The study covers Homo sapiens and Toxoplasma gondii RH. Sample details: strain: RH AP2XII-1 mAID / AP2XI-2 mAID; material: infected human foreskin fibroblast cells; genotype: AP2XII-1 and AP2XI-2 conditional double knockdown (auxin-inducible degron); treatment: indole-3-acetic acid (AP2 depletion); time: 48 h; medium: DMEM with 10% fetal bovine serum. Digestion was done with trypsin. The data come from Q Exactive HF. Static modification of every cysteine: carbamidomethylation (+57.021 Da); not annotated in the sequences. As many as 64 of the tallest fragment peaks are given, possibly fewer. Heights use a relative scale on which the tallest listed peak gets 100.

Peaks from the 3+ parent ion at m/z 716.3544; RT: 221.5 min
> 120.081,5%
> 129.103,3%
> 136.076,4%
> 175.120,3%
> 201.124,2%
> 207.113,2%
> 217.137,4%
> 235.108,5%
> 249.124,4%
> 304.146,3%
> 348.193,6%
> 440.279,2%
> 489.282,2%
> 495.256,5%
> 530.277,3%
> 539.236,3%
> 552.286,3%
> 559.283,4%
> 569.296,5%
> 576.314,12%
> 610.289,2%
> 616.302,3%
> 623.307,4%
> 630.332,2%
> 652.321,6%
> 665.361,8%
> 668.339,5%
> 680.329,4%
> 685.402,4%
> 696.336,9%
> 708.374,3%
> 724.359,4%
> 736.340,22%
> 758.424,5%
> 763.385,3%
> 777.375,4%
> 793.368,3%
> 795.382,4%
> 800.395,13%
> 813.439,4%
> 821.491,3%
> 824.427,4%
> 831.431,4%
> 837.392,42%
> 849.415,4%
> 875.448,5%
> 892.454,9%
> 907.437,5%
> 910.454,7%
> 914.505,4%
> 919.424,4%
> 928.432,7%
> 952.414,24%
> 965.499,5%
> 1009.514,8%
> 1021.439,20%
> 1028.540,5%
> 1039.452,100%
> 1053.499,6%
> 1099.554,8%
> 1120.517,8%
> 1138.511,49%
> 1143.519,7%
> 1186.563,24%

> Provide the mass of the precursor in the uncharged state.
2146.041 Da, from (m/z − 1.00728) × 3.

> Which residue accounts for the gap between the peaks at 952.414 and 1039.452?
It works out to 87.038, which fits serine (S) (residue mass 87.032).

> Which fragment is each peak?
175.120 [y1]; 489.282 [y4]; 576.314 [y5]; 736.340 [y6]; 837.392 [y7]; 952.414 [y8]; 1039.452 [y9]; 1138.511 [y10]; 235.108 [b2]; 348.193 [b3]; 665.361 [b6]; 910.454 [b9]; 559.283 [y5-NH3]; 1021.439 [y9-H2O]; 1120.517 [y10-H2O]; 610.289 [y11-H2O++]; 892.454 [b9-H2O]; 207.113 [a2]; 201.124 [int SI]; 120.081 [immonium F]; 136.076 [immonium Y]

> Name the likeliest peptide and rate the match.
1. YALIGFASSVVSDTCSNSIR | 0.99

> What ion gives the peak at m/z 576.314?
That peak, m/z 576.314, is y5: the last 5 residues (SNSIR), charge 1+.

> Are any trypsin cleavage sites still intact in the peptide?
Missed cleavages: none.

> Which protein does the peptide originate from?
Mitochondrial carrier domain-containing protein (BN1205_039580, B6KP76, Toxoplasma gondii), residues 226 to 245.

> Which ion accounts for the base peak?
m/z 1039.452: y9, the last 9 residues (SDTCSNSIR), charge 1+.